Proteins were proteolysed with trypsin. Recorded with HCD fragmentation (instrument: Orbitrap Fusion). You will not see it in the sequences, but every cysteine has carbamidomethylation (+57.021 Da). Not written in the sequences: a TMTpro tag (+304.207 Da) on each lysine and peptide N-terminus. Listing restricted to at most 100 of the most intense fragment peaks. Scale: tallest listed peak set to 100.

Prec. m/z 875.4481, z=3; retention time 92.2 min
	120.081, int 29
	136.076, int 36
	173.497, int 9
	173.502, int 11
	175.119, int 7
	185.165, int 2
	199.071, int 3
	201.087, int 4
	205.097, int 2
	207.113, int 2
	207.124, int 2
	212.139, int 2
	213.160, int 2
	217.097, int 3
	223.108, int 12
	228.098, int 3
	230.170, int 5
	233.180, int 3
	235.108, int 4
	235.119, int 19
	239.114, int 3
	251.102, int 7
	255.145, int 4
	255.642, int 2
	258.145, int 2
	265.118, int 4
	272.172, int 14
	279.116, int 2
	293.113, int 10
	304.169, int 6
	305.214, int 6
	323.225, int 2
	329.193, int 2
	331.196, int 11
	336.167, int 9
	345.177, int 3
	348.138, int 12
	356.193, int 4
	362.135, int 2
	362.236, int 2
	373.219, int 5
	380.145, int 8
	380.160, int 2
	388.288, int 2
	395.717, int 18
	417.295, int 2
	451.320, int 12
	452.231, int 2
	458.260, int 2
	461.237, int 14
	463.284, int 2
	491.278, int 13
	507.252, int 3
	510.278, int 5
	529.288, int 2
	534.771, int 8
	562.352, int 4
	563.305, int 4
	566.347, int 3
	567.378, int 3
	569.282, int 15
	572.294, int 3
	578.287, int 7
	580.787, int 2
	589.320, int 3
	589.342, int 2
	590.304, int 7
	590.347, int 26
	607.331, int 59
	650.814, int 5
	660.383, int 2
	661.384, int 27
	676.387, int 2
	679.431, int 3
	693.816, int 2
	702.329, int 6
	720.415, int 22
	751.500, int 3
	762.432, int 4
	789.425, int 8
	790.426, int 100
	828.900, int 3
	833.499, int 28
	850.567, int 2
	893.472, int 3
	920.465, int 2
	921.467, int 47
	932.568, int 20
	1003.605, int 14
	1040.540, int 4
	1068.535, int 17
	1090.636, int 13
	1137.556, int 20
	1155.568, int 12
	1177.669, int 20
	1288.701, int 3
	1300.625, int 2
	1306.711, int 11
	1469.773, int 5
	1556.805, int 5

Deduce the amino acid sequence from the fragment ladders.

At charge 3+, a precursor m/z of 875.4481 gives a neutral mass of 2623.322 Da.

y ions: C-terminus first, starting mass water plus a proton (19.018):
y1 175.119: +156.101 = R
y2 272.172: +97.053 = P
y3 373.219: +101.047 = T
y4 510.278: +137.059 = H
y5 607.331: +97.053 = P
y6 720.415: +113.084 = L/I
y7 833.499: +113.084 = L/I
y8 932.568: +99.069 = V
y9 1003.605: +71.037 = A
y10 1090.636: +87.031 = S
y11 1177.669: +87.033 = S
y12 1306.711: +129.042 = E
y13 1469.773: +163.062 = Y
y14 1556.805: +87.032 = S
Last y ion to whole peptide (MH+): 1067.52 = an unresolved gap

b series, read from the N-terminus, starting from a proton (1.007):
b1 362.236: +361.229 = G with the terminal +304.21
b2 491.278: +129.042 = E
b3 590.347: +99.069 = V
b4 661.384: +71.037 = A
b5 790.426: +129.042 = E
b6 921.467: +131.041 = M
b7 1068.535: +147.068 = F
b8 1155.568: +87.033 = S

For the matched peptide, GEVAEMFSYESSAVILPHTPR, the calculated mass is 2623.328 Da. Caveat: nothing in these steps tells L from I.

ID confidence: 99%
Peak labels: 120.081 F immonium; 136.076 Y immonium; 175.119 y1; 185.165 VI-CO internal; 201.087 AE internal; 207.113 FS-CO internal; 207.124 PH-CO internal; 213.160 VI internal; 217.097 FS-H2O internal; 223.108 SY-CO internal; 235.108 FS internal; 235.119 PH internal; 239.114 HT internal; 251.102 SY internal; 255.145 y2-NH3; 255.642 y4++; 258.145 SAV internal; 265.118 YE-CO internal; 272.172 y2; 279.116 MF internal; 293.113 YE internal; 304.169 y5++; 305.214 tag ion; 336.167 PHT internal; 345.177 SSAV internal; 356.193 y3-NH3; 362.135 SYE-H2O internal; 362.236 b1; 373.219 y3; 380.145 SYE internal; 463.284 a2; 491.278 b2; 510.278 y4; 562.352 a3; 589.320 y5-H2O; 589.342 y11++; 590.304 y5-NH3; 590.347 b3; 607.331 y5; 661.384 b4; 720.415 y6; 762.432 a5; 790.426 b5; 833.499 y7; 893.472 a6; 921.467 b6; 932.568 y8; 1003.605 y9; 1040.540 a7; 1068.535 b7; 1090.636 y10; 1137.556 b8-H2O; 1155.568 b8; 1177.669 y11; 1288.701 y12-H2O; 1300.625 b9-H2O; 1306.711 y12; 1469.773 y13; 1556.805 y14